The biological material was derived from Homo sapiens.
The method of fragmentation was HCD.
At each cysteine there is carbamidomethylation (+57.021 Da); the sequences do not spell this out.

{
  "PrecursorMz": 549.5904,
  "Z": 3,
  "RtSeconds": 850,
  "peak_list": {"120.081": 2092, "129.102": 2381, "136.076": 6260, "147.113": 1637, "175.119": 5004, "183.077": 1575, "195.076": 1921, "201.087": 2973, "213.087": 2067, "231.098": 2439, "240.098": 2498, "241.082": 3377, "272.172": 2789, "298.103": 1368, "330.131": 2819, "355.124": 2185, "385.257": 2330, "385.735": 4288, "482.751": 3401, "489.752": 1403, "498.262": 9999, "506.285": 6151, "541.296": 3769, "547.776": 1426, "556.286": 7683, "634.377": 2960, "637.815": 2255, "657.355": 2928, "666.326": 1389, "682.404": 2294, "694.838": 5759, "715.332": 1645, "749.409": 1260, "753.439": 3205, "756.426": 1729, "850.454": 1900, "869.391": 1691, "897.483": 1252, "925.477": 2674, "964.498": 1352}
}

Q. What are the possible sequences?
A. EEGGYFNTDKPHPR
Estimated confidence: very high, 99%
Next best: none found

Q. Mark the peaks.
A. 175.119 y1+; 272.172 y2+; 506.285 y4+; 634.377 y5+; 749.409 y6+; 850.454 y7+; 964.498 y8+; 482.751 y8++; 556.286 y9++; 637.815 y10++; 666.326 y11++; 694.838 y12++; 547.776 y9-NH3++; 241.082 b2-H2O+; 298.103 b3-H2O+; 355.124 b4-H2O+; 231.098 a2+; 120.081 imm(F); 136.076 imm(Y)